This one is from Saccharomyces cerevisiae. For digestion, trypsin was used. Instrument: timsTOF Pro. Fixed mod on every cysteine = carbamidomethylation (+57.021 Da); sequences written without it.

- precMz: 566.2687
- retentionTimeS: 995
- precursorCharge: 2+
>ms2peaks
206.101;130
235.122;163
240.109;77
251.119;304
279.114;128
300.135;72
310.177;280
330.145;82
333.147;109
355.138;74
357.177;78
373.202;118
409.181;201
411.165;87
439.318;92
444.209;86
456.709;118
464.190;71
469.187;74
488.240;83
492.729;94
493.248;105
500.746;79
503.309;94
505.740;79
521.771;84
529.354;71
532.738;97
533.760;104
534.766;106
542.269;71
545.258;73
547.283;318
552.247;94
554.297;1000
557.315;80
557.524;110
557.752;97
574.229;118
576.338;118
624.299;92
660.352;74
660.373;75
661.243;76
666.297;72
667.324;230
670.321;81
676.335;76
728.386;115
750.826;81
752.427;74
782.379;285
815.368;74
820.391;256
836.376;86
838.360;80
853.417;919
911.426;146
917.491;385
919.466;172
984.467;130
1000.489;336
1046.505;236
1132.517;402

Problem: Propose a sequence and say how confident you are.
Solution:
* MFANNPFYK (secure)

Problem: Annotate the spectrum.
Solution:
251.119	a2
279.114	b2
310.177	y2
464.190	b4
500.746	y8^2
554.297	y4
557.752	p-NH3^2
782.379	y6
853.417	y7
1000.489	y8

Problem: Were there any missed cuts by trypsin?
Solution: Count: 0.

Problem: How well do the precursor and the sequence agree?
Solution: Calc. m/z 566.2682, error +0.8 ppm.